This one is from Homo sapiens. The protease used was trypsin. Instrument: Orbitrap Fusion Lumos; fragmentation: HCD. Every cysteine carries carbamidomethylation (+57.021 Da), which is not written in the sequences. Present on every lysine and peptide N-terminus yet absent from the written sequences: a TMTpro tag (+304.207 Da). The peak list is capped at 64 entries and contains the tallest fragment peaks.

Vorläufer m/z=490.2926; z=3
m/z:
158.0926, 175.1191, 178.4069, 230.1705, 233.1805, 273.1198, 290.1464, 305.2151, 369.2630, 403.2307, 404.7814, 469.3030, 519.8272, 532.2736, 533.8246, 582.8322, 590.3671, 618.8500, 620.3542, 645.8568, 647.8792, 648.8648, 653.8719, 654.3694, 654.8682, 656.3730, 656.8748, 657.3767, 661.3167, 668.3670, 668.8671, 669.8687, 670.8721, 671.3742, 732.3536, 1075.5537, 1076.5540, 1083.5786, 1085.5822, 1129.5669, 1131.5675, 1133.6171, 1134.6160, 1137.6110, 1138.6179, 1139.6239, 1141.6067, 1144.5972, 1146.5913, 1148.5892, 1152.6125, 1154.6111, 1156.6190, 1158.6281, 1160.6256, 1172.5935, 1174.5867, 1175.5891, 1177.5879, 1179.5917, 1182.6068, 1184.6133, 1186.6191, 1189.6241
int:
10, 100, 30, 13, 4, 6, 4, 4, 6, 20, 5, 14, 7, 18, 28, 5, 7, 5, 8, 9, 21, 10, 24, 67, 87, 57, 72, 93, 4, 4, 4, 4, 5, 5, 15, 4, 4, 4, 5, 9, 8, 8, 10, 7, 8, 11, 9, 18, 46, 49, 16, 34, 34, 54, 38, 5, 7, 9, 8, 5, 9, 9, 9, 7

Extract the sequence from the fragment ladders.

Taking the precursor at m/z 490.2926 with its charge of 3+, we get a neutral mass of 1467.856 Da.

y series, C-terminal end first, starting from the mass of water plus a proton (19.018):
y1 175.1191: +156.1013 = R
y2 290.1464: +115.0273 = D
y3 403.2307: +113.0843 = L/I
y4 532.2736: +129.0429 = E
y5 661.3167: +129.0431 = E
y6 732.3536: +71.0369 = A
From the final y ion to the full peptide (MH+): 736.51 = K(+304.21) with the terminal +304.21

We match the spectrum to KAEELDR, calculated mass 1467.854 Da. These steps cannot tell L from I.

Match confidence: very high, 99%
Explained peaks:
- y1, 175.12
- b4²⁺, 533.82
- b6²⁺, 647.88
- y3, 403.23
- y4, 532.27
- y6, 732.35
- b3²⁺, 469.30
- y1-NH3, 158.09
- b5²⁺, 590.37
- b1²⁺, 369.26
- y2-NH3, 273.12
- b2²⁺, 404.78
- cleaved tag, 305.22
- y5, 661.32
- y2, 290.15